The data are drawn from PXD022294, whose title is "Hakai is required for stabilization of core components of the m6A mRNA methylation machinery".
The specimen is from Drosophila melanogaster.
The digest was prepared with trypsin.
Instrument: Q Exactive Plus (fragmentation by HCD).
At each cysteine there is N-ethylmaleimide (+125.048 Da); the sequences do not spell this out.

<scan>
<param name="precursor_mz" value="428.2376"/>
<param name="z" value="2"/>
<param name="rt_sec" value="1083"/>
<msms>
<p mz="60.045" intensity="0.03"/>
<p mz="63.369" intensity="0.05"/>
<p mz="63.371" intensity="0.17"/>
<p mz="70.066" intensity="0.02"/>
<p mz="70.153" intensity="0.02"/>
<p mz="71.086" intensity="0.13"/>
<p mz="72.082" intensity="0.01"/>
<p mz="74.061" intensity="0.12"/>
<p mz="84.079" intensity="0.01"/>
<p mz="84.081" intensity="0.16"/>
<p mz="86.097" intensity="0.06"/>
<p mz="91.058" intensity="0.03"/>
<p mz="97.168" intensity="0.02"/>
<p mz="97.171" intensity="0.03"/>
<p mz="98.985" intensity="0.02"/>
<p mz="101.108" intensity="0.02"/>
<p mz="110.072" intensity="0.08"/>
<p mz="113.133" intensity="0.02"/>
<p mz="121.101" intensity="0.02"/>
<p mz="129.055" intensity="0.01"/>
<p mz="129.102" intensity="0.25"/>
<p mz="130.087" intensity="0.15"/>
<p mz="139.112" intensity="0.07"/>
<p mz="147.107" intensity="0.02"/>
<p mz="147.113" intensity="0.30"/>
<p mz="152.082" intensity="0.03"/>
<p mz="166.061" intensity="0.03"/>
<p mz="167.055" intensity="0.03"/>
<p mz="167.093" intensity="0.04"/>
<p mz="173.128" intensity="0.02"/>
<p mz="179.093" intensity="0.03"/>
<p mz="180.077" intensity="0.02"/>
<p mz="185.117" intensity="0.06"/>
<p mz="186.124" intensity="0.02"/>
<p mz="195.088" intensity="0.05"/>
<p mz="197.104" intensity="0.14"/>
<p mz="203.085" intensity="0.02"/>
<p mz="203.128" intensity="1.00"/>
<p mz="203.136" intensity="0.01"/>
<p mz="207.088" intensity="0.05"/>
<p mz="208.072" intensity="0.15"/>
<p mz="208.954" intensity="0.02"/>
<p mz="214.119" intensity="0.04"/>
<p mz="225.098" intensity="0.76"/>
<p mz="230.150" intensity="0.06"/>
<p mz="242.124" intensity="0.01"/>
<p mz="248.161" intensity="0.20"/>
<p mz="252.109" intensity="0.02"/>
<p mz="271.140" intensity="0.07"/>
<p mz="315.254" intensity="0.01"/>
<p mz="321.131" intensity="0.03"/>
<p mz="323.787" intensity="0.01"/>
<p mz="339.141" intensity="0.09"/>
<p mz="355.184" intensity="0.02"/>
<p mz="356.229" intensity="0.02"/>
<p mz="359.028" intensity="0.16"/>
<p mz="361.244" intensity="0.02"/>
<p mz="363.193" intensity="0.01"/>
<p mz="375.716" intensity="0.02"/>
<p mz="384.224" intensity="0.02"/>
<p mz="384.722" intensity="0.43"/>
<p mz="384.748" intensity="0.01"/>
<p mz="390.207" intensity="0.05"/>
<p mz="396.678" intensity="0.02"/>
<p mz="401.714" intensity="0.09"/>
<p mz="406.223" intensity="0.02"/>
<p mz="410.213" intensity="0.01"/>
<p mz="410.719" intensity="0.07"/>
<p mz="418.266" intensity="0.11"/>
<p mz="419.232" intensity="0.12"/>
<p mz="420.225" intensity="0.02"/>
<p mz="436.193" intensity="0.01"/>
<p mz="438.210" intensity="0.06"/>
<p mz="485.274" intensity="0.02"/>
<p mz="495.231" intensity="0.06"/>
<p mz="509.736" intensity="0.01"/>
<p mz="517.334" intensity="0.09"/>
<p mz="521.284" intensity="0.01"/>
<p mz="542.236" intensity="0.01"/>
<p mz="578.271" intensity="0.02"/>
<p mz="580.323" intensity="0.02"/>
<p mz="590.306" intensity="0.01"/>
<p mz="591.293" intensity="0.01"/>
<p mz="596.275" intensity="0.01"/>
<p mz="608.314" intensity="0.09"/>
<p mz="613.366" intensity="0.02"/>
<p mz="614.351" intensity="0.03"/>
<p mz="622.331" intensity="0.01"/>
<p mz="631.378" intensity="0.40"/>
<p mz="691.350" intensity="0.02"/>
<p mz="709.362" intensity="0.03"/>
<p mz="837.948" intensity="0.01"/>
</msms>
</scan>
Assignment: SHNVGLTK [secure, 99%]
Mods: none; Molecular formula: C36H62N12O12; Matched intensity: 61%; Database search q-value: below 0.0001; Precursor neutral mass: 854.461 Da; Order not fixed by the main ion series: none
Explained peaks:
b2	225.10
y7++	384.72
y6	631.38
y1	147.11
y1-H2O	129.10
y2	248.16
immonium K-NH3	84.08
y1-NH3	130.09
a2	197.10
precursor-H2O++	419.23
immonium T	74.06
y4	418.27
b3	339.14
y5	517.33
b6	608.31
immonium H	110.07
NVG internal	271.14
immonium L/I	86.10
b4	438.21
b5	495.23
y2-H2O	230.15
b2-H2O	207.09
NV internal	214.12
b7	709.36
b3-H2O	321.13
y6-NH3	614.35
a1	60.05
b7++	355.18
y6-H2O	613.37
immonium K	101.11
y7-H2O++	375.72
NVGL internal	384.22
NV-CO internal	186.12
y3	361.24
HN internal	252.11
b7-H2O	691.35
a6	580.32
b6-H2O	590.31
immonium V	72.08
a4	410.21
b6-NH3	591.29